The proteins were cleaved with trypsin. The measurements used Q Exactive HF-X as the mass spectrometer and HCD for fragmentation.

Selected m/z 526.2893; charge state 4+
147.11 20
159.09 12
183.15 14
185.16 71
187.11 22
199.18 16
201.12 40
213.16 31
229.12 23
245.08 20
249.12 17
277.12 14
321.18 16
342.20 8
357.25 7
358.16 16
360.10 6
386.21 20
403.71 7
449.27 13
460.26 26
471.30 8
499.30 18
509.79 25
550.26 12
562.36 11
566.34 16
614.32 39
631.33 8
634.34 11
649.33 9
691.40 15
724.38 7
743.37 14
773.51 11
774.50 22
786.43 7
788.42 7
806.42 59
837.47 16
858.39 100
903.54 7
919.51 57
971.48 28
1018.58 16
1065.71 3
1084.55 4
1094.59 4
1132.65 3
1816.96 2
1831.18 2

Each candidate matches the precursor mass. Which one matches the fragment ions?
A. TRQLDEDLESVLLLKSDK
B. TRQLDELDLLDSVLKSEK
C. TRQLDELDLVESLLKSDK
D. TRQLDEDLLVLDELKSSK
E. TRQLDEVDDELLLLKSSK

Pick D, TRQLDEDLLVLDELKSSK.

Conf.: very high, 99%
Matched peaks: 147.11 is y1 | 185.16 is internal LV-CO | 201.12 is internal LD-CO | 213.16 is internal LV | 229.12 is internal LD | 245.08 is internal DE | 321.18 is y3 | 342.20 is internal DLL | 358.16 is internal LDE | 360.10 is internal DED | 386.21 is b3 | 403.71 is y7^2+ | 449.27 is y4 | 460.26 is y8^2+ | 471.30 is a4 | 499.30 is b4 | 509.79 is y9^2+ | 562.36 is y5 | 566.34 is y10^2+ | 614.32 is b5 | 691.40 is y6 | 743.37 is b6 | 788.42 is y7-H2O | 806.42 is y7 | 858.39 is b7 | 919.51 is y8 | 971.48 is b8 | 1018.58 is y9 | 1084.55 is b9